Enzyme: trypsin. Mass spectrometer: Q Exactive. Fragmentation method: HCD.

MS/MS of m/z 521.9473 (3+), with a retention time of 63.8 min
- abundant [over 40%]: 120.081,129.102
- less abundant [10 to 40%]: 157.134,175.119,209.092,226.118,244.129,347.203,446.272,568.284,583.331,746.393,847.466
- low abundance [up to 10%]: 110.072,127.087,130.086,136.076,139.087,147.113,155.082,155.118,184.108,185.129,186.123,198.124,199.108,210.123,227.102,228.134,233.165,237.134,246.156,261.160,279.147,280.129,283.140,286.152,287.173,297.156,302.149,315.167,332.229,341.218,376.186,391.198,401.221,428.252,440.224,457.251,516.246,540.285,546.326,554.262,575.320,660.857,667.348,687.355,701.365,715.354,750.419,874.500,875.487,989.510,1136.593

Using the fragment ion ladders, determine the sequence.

In neutral form, the 3+ precursor at m/z 521.9473 has a mass of 1562.820 Da.

y series | from C-terminus | start H2O + H+ (19.018):
y1 175.119: +156.101 = R
y2 246.156: +71.037 = A
y3 347.203: +101.047 = T
y4 446.272: +99.069 = V
y5 583.331: +137.059 = H
y6 746.393: +163.062 = Y
y8 989.510: +243.117 = a gap, perhaps D + K, or G + W, or R + S
y9 1136.593: +147.083 = F
MH+ - last y ion: 427.23 = a gap, left open

Reading from the N-terminal end, the b series starts at a proton (1.007):
b2 244.129: +243.122 = a gap, perhaps D + K, or R + S
b3 315.167: +71.038 = A
b4 428.252: +113.085 = L/I
b5 575.320: +147.068 = F

Partial sequence: <243.122>ALF<243.117>YHVTAR. Any L could be I.

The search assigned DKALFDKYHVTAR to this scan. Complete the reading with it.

DK accounts for the 243.122 gap (calc. 243.122).
DK accounts for the 243.117 gap (calc. 243.122).
The whole peptide comes to 1562.821 Da, against 1562.820 measured.

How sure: 99%
Fragment ions:
imm F: 120.081
b2-H2O: 226.118
y5: 583.331
y6: 746.393
b2: 244.129
y4: 446.272
y3: 347.203
internal AL-CO: 157.134
y1: 175.119
internal AL: 185.129
b3: 315.167
b3-H2O: 297.156
y8: 989.510
imm H: 110.072
imm Y: 136.076
b2-NH3: 227.102
internal LF-CO: 233.165
y9: 1136.593
internal FDK: 391.198
b4: 428.252
y11^2: 660.857
a3: 287.173
b5: 575.320
y2: 246.156
internal HV: 237.134
internal LF: 261.160
internal LFD: 376.186
internal FDKY: 554.262
Probably co-isolated: REPGQFPGFVDGKK/3 at m/z 521.28, with y1 147.113, b2 286.152, y3 332.229, b4 440.224, y5 546.326, b5 568.284, b6 715.354, y7 750.419, y8 847.466